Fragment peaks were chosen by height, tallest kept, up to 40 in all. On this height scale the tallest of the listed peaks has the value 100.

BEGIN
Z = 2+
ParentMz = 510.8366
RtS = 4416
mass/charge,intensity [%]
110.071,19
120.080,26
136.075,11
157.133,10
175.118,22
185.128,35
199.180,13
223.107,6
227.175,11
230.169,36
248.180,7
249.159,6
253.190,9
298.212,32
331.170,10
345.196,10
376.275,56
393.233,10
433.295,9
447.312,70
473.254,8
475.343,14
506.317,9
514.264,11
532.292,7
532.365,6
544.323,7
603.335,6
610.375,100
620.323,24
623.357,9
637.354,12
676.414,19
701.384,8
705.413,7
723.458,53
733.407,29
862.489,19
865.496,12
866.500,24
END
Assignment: LAILYAK[TMT6plex]
Match confidence: 98%
Mods: a TMT 6/10/11-plex tag on K7
Theoretical neutral mass: 1019.6582 Da
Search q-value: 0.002
Precursor neutral mass: 1019.659 Da
Annotation: imm. Y at 136.08, a2 at 157.13, b2 at 185.13, int(IL-CO) at 199.18, int(IL) at 227.18, tag ion at 230.17, b3 at 298.21, y1 at 376.28, y2 at 447.31, y3 at 610.38, y4 at 723.46

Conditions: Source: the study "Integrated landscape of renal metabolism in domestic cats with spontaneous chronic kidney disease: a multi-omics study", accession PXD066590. The sample was sourced from Felis catus. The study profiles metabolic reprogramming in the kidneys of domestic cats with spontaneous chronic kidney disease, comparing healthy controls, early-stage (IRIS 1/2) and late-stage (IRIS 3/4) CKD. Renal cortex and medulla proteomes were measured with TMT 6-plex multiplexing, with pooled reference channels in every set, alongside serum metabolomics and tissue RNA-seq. Sample details: material: kidney cortex. Digestion enzyme: trypsin. Instrument used: Orbitrap Fusion Lumos.